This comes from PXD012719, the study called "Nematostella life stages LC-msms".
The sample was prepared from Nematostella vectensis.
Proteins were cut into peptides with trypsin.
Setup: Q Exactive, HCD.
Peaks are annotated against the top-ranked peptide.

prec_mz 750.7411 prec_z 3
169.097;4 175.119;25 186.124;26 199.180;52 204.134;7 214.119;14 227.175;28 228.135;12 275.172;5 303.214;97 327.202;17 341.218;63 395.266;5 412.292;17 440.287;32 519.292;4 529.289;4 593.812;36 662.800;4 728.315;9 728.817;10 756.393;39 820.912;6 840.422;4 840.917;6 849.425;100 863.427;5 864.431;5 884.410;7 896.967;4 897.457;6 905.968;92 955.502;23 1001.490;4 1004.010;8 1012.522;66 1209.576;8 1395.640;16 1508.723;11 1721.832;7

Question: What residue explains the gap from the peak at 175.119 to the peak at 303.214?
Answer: Difference 128.095, in line with lysine (K) (residue mass 128.095).

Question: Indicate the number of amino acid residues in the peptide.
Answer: 20 residues in total.

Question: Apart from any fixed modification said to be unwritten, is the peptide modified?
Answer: Negative.

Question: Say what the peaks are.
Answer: y1 +R (175.119) | y2 +K (303.214) | y4 +TD (519.292) | y9(2+) (529.289) | y10(2+) +E (593.812) | y13(2+) +PID (756.393) | y14(2+) +E (820.912) | y15(2+) +G (849.425) | y16(2+) +I (905.968) | y17(2+) +V (955.502) | y18(2+) +N (1012.522) | b2 +II (227.175) | b3 +N (341.218) | b4 +V (440.287) | y15-H2O(2+) (840.422) | y15-NH3(2+) (840.917) | y16-H2O(2+) (896.967) | y16-NH3(2+) (897.457) | y18-NH3(2+) (1004.010) | a2 (199.180) | a4 (412.292) | internal-NV-CO (186.124) | internal-NV (214.119) | internal-IN (228.135) | internal-INV (327.202)

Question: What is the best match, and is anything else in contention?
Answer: IINVIGEPIDERGPVETDKR [confident, 99%]

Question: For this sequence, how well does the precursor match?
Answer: By calculation the m/z is 750.7411, which means an error of 0.0 ppm.

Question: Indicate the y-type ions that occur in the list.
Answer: y1, y2, y4, y9, y10, y13, y14, y15, y16, y17 and y18.